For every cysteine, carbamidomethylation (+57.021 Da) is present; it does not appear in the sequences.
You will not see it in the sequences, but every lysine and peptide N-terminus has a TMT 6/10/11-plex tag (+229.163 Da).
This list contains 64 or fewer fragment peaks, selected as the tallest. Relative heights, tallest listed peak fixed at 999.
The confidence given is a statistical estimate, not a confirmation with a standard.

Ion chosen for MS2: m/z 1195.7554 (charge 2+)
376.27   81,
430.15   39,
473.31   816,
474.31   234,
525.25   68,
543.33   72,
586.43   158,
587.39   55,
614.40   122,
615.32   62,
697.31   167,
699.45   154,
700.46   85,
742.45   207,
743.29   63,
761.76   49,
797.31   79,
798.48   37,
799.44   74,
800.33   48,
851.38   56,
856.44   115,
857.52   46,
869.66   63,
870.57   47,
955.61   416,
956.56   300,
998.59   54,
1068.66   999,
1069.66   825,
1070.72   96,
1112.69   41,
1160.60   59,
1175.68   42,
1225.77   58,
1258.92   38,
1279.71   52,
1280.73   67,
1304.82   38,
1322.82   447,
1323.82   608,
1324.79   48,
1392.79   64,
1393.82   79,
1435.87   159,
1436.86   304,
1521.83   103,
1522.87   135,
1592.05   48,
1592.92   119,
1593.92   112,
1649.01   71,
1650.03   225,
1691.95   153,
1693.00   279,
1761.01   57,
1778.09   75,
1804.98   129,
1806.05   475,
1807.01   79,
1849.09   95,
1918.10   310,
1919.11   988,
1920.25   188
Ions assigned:
1068.66 b9
1069.66 b9 iso1
473.31 y2
1322.82 y10
955.61 b8
1918.10 b17
956.56 b8 iso1
474.31 y2 iso1
742.45 b5
1435.87 y11
586.43 y3
699.45 y4
1691.95 b15
1804.98 b16
614.40 b4
1592.92 b14
856.44 b7
1593.92 b14 iso1
1521.83 b13
700.46 y4 iso1
376.27 y1
799.44 b6
543.33 b3
1649.01 y14
525.25 b3-18
1392.79 b12
743.29 b5 iso1
869.66 y6
615.32 b4 iso1
1225.77 y9
587.39 y3 iso1
998.59 y7
1279.71 b11
1592.05 y13
800.33 b6 iso1
857.52 b7 iso1
430.15 b2
1304.82 y10-18
Proposed peptides:
  VTIAQGGVLPNIQ(+0.98)AVLLPK [0.80]
  VTIAQGGVLPN(+0.98)IQAVLLPK [0.20]
These differ only in where the modification sits.
Measured neutral mass: 2389.496 Da

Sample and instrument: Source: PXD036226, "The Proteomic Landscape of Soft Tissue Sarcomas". Organism: Homo sapiens. Proteomic profiling of formalin-fixed paraffin-embedded tumour specimens from 321 soft tissue sarcoma patients across 11 histological subtypes, to find molecular subgroups and prognostic signatures. Samples were multiplexed with TMT 11-plex alongside a pooled reference channel and fractionated, so each run holds a mix of patients. Experimental condition: material: formalin-fixed paraffin-embedded tumour tissue; clinical group: soft tissue sarcoma; mixed: 10 sarcoma patient samples plus pooled reference; fraction: high-pH fraction 05. Proteins were cut into peptides with trypsin. Fragmentation was carried out by CID, with Orbitrap Fusion Lumos as the instrument. Expect fragment mass errors of up to 0.5 m/z.